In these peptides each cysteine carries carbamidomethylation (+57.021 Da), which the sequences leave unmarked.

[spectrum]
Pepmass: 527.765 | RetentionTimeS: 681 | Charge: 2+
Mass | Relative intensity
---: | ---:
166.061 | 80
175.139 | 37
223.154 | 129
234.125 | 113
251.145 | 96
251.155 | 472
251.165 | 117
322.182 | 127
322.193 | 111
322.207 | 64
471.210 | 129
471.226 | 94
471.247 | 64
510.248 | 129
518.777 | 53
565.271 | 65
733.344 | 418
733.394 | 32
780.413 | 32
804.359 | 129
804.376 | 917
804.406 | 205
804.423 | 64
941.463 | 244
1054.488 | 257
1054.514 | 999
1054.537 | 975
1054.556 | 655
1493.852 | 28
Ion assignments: {"y7": 733.344, "y8 +A": 804.376, "y9^2+ +H": 471.226, "b2 +LH": 251.155, "b3 +A": 322.182, "b6 +GAD": 565.271, "a2": 223.154}
Candidate: LHAGADTVDR
Confidence: high
Molecular formula: C43H71N15O16
Calculated mass: 1053.5203 Da
Matched intensity: 33%
Cleavages seen: 4 of 9
Observed mass: 1053.515 Da
Residues whose order the peaks leave open: G4-D6, T7-R10

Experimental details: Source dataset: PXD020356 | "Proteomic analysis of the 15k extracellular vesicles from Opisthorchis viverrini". Sample from Opisthorchis viverrini. The peptides come from proteins digested with trypsin. Spectrometer: TripleTOF 6600.